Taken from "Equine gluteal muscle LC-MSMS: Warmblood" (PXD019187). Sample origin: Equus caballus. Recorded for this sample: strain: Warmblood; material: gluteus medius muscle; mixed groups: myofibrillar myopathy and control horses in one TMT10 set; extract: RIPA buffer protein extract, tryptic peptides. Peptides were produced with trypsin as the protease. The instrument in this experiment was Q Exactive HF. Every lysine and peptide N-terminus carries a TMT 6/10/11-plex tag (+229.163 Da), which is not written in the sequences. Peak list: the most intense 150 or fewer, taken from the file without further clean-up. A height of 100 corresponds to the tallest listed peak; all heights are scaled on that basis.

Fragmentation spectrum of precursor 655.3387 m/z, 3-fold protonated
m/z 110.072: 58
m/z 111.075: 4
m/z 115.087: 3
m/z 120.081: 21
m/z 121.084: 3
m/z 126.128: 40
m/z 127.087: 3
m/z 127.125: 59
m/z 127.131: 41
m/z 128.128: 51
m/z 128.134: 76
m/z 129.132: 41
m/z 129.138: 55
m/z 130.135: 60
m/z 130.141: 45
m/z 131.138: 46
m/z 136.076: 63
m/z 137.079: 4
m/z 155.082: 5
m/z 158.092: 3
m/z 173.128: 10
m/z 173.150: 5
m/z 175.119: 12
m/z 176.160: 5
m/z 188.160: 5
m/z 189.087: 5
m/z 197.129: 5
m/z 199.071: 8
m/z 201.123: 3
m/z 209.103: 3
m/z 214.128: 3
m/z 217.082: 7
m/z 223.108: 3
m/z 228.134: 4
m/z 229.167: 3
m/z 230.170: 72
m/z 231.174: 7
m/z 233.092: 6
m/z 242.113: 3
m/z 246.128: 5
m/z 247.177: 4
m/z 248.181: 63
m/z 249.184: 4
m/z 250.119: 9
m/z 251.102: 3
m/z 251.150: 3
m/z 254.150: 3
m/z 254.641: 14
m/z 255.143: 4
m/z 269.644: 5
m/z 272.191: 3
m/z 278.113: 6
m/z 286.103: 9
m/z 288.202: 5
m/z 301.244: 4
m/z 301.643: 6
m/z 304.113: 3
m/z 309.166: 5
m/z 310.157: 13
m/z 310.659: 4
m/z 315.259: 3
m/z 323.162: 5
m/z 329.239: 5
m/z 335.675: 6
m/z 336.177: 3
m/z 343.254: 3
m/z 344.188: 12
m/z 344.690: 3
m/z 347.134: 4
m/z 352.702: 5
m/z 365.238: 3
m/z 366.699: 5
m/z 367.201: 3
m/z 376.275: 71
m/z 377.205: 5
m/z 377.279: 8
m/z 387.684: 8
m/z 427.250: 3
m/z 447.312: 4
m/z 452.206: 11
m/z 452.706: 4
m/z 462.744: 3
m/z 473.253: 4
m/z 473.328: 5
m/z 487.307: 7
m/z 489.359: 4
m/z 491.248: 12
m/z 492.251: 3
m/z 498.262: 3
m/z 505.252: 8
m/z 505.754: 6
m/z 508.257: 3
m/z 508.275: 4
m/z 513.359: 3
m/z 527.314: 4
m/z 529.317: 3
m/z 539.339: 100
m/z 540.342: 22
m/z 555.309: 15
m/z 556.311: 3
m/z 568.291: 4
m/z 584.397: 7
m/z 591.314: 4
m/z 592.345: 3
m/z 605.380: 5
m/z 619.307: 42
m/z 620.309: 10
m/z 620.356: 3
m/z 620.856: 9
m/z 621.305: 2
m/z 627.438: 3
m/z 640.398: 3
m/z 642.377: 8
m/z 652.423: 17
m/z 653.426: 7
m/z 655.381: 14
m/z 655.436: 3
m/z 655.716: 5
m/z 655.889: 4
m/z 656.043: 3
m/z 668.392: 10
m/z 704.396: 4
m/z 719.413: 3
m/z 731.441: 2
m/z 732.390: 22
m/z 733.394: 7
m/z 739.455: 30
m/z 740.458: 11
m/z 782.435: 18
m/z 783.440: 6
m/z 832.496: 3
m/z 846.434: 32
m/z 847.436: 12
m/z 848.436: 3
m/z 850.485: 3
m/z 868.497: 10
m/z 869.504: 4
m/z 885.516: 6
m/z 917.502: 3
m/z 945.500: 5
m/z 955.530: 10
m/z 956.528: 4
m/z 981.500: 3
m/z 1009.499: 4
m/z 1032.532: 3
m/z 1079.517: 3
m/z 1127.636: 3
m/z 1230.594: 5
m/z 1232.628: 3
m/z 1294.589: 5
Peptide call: M[Oxidation]NQINYSESLYK
Probability: 0.99
Next best: none close
Elemental formula: C81[13C]8H140N18[15N]2O27S
Error: -9.4 ppm
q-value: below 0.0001
Measured neutral mass: 1962.994 Da
Peaks accounted for: 126.128 tag reporter | 127.125 tag reporter | 127.131 tag reporter | 128.128 tag reporter | 128.134 tag reporter | 129.132 tag reporter | 129.138 tag reporter | 130.135 tag reporter | 130.141 tag reporter | 131.138 tag reporter | 136.076 imm(Y) | 137.079 imm(Y) 13C | 173.128 internal-SL-CO | 189.087 internal-SE-CO | 199.071 internal-SE-H2O | 201.123 internal-SL | 217.082 internal-SE | 223.108 internal-YS-CO | 228.134 internal-IN | 230.170 intact tag | 231.174 intact tag 13C | 233.092 internal-YS-H2O | 250.119 internal-NY-CO | 251.102 internal-YS | 278.113 internal-NY | 286.103 internal-SES-H2O | 304.113 internal-SES | 376.275 y1 | 377.205 b1 | 377.279 y1 13C | 427.250 b2-CH4SO | 491.248 b2 | 492.251 b2 13C | 539.339 y2 | 540.342 y2 13C | 555.309 b3-CH4SO | 556.311 b3-CH4SO 13C | 591.314 a3 | 619.307 b3 | 620.309 b3 13C | 621.305 b3 13C2 | 652.423 y3 | 653.426 y3 13C | 668.392 b4-CH4SO | 704.396 a4 | 732.390 b4 | 733.394 b4 13C | 739.455 y4 | 740.458 y4 13C | 782.435 b5-CH4SO | 783.440 b5-CH4SO 13C | 846.434 b5 | 847.436 b5 13C | 848.436 b5 13C2 | 850.485 y5-H2O | 868.497 y5 | 869.504 y5 13C | 945.500 b6-CH4SO | 955.530 y6 | 956.528 y6 13C | 981.500 a6 | 1009.499 b6 | 1032.532 b7-CH4SO | 1232.628 y8 | 1294.589 b9-H2O